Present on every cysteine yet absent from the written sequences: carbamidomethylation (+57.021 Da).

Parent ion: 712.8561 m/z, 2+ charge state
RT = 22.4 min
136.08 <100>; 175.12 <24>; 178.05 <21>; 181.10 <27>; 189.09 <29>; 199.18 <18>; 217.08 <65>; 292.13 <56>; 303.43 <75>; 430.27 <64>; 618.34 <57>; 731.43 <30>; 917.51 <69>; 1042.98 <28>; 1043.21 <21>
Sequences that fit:
  SEYQWITSPSVK 90%
Modified residues: none
Elemental formula: C65H97N15O21
Monoisotopic mass: 1423.6983 Da
Mass error: -0.5 ppm
Cleavages seen: 5 of 11
Taxon: Homo sapiens
Neutral mass: 1423.698 Da
Order taken from the database: S1-E2, Y3-Q4, T7-S8, P9-K12
Marked peaks:
imm. Y 136.08
y(8) 917.51
b(2) 217.08
y(4) 430.27
y(6) 618.34
YQ internal 292.13
y(7) 731.43
a(2) 189.09

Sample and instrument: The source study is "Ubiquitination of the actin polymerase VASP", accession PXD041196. The analysed material came from Homo sapiens. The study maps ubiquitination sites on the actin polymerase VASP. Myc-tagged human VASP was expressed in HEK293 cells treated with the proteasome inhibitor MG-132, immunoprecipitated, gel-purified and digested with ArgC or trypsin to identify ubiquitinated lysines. Myc-VASP immunoprecipitated from HEK293 cells, SDS-PAGE band excised, reduced, alkylated, in-gel digested with ArgC or trypsin, C18 desalted; Easy nLC 1200 with PepMap C18, 45 min gradient, Q Exactive HF DDA top15 HCD. Sample details: strain: HEK293; material: immunoprecipitated Myc-VASP gel band; genotype: overexpression of Myc-tagged human VASP; treatment: MG-132; dose: 10 µM; time: 1 h; extract: Myc immunoprecipitation. The proteins underwent trypsin digestion. The peptide ions were fragmented by HCD; the mass spectrometer was Q Exactive HF.